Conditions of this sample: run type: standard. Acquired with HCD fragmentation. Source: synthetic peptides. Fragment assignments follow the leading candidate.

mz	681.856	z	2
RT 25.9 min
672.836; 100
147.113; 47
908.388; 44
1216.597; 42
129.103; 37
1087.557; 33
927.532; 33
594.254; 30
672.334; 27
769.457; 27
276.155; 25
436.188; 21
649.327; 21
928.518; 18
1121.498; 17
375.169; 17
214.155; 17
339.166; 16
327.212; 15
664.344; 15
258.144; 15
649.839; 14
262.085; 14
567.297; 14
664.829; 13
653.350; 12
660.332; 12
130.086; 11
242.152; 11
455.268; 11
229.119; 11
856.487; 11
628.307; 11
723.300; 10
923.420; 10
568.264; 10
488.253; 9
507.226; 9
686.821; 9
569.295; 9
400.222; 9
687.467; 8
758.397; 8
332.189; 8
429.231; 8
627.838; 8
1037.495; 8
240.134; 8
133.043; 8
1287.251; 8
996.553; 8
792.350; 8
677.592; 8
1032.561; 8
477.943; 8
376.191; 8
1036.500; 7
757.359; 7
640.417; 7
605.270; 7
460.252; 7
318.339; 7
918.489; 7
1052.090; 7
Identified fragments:
| m/z | ion |
|---|---|
| 147.113 | y1 |
| 276.155 | y2 |
| 436.188 | y3 |
| 507.226 | y4 |
| 594.254 | y5 |
| 723.300 | y6 |
| 923.420 | y8 |
| 1036.500 | y9 |
| 327.212 | b3 |
| 640.417 | b6 |
| 769.457 | b7 |
| 856.487 | b8 |
| 927.532 | b9 |
| 1087.557 | b10 |
| 1216.597 | b11 |
| 129.103 | y1-H2O |
| 130.086 | y1-NH3 |
| 258.144 | y2-H2O |
| 455.268 | b9-H2O++ |
| 133.043 | Imm-C(cam) |
| 1037.495 | y9 isotope |
Potential peptides:
1. AVRISIESAC[Carbamidomethyl]EK [high, 99%]
PTMs: carbamidomethylation on C10; Theoretical neutral mass: 1361.6973 Da; Bond coverage: 8 of 11; Observed mass: 1361.697 Da; Order not fixed by the main ion series: A1-R3, S5-I6